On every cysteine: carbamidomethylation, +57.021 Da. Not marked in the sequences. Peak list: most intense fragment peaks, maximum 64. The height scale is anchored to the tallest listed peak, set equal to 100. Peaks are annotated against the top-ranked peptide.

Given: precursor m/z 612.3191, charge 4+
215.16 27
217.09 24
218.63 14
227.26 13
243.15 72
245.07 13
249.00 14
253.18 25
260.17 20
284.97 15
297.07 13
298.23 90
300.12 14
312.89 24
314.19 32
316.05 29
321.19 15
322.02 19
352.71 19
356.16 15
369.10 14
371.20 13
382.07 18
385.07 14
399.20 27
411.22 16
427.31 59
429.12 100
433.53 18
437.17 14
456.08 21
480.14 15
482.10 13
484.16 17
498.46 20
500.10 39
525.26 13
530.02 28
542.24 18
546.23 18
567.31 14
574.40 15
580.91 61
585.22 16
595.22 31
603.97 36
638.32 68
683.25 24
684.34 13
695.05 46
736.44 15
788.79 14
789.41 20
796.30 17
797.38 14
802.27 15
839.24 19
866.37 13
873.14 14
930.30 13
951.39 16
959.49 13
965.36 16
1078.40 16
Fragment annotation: 546.23 is y4, 683.25 is y5 +H, 796.30 is y6 +L, 959.49 is y7 +Y, 638.32 is y10^2 +TDV, 788.79 is y13^2 +GMI, 839.24 is y14^2 +T, 314.19 is b3 +KAN, 427.31 is b4 +I, 695.05 is b13^2, 297.07 is b3-NH3, 530.02 is y8^2 or b10^2, 684.34 is y5 13C
Candidate: KANINTQTGMITDVYLHENRK - 0.99
PTMs: none | Error: +1.6 ppm | Cleavages seen: 10 of 20 | Protein: Uncharacterized protein YueH (yueH, O32093) | Taxon: Bacillus subtilis | Neutral mass: 2445.247 Da

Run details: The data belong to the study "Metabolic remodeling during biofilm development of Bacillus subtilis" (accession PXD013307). Origin (species): Bacillus subtilis subsp. subtilis NCIB 3610 = ATCC 6051 = DSM 10. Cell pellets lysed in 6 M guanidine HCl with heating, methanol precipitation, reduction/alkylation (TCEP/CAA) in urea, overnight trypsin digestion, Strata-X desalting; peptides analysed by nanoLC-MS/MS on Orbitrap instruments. Conditions of this sample: strain: NCIB 3610; material: pellicle biofilm cells; time: 32 h. Proteolytic enzyme: trypsin. Dissociation method: HCD. Fragment tolerance: 0.5 m/z.